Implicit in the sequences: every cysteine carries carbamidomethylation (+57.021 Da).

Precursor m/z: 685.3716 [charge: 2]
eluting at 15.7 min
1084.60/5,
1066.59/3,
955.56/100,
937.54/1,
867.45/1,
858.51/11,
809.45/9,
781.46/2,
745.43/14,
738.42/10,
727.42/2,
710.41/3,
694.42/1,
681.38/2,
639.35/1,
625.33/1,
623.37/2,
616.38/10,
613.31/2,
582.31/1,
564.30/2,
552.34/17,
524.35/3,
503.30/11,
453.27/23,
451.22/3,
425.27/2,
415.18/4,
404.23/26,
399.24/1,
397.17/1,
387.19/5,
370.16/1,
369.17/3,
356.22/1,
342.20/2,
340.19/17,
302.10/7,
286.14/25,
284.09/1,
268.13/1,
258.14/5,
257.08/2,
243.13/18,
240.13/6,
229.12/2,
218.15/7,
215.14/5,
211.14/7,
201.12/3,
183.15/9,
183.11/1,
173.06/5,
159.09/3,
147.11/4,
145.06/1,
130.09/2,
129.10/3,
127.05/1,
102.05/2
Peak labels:
m/z 147.11: y1 +K
m/z 218.15: y2 +A
m/z 404.23: y3 +W
m/z 503.30: y4 +V
m/z 616.38: y5 +L
m/z 745.43: y6 +E
m/z 858.51: y7 +L
m/z 955.56: y8 +P
m/z 1084.60: y9 +E
m/z 173.06: b2 +GD
m/z 286.14: b3 +L
m/z 415.18: b4 +E
m/z 867.45: b8
m/z 129.10: y1-18
m/z 130.09: y1-17
m/z 201.12: y2-17
m/z 727.42: y6-18
m/z 937.54: y8-18
m/z 1066.59: y9-18
m/z 268.13: b3-18
m/z 397.17: b4-18
m/z 145.06: a2
m/z 258.14: a3
m/z 387.19: a4
m/z 183.15: internal PL-28
m/z 211.14: internal PL
m/z 215.14: internal LE-28
m/z 229.12: internal DL
m/z 243.13: internal LE
m/z 340.19: internal LEP
m/z 342.20: internal ELV
m/z 356.22: internal LEL
m/z 399.24: internal LVW
m/z 453.27: internal LEPL
m/z 552.34: internal PLELV
m/z 738.42: internal PLELVW
m/z 102.05: immonium E
m/z 159.09: immonium W
Hits:
1. GDLEPLELVWAK - 0.99
Modified residues: none
Chemical formula: C64H100N14O19
Theoretical neutral mass: 1368.7289 Da
Matched intensity: 87%
Bond coverage: 10 of 11
Observed mass: 1368.729 Da
Order taken from the database: G1-D2

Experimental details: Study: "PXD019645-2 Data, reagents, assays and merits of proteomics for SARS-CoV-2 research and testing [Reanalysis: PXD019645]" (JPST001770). The digest was prepared with trypsin. Acquisition was done on Orbitrap Fusion Lumos.